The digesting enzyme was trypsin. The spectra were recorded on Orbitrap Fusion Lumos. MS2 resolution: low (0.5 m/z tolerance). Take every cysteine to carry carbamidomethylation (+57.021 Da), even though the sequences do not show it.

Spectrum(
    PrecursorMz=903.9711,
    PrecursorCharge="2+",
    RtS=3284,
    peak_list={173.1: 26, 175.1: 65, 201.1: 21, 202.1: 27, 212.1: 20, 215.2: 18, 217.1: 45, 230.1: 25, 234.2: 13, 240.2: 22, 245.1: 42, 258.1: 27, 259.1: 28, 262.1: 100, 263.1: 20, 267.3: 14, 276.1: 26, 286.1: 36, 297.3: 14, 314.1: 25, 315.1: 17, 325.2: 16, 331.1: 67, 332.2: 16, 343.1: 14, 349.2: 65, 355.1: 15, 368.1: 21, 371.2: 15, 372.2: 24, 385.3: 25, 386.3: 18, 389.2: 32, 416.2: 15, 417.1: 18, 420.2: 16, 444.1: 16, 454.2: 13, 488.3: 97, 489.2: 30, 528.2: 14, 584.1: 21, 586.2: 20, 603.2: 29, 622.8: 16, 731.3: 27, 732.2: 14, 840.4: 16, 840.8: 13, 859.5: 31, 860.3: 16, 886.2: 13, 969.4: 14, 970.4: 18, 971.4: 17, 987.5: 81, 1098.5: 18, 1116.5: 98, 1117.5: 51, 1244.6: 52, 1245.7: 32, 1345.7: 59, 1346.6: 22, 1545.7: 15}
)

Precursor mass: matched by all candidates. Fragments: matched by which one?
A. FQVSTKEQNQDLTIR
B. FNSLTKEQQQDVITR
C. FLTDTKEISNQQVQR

FNSLTKEQQQDVITR, choice B. b and y ion matches: 9 for A, 15 for B and 2 for C.

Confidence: secure
Labelled peaks: 175.1 -> y1; 276.1 -> y2; 389.2 -> y3; 488.3 -> y4; 603.2 -> y5; 731.3 -> y6; 859.5 -> y7; 987.5 -> y8; 1116.5 -> y9; 1244.6 -> y10; 622.8 -> y10++; 1345.7 -> y11; 1545.7 -> y13; 262.1 -> b2; 349.2 -> b3; 258.1 -> y2-H2O; 259.1 -> y2-NH3; 371.2 -> y3-H2O; 372.2 -> y3-NH3; 586.2 -> y5-NH3; 969.4 -> y8-H2O; 970.4 -> y8-NH3; 245.1 -> b2-NH3; 331.1 -> b3-H2O; 444.1 -> b4-H2O; 234.2 -> a2; 489.2 -> y4 isotope; 732.2 -> y6 isotope; 1117.5 -> y9 isotope; 1245.7 -> y10 isotope; 1346.6 -> y11 isotope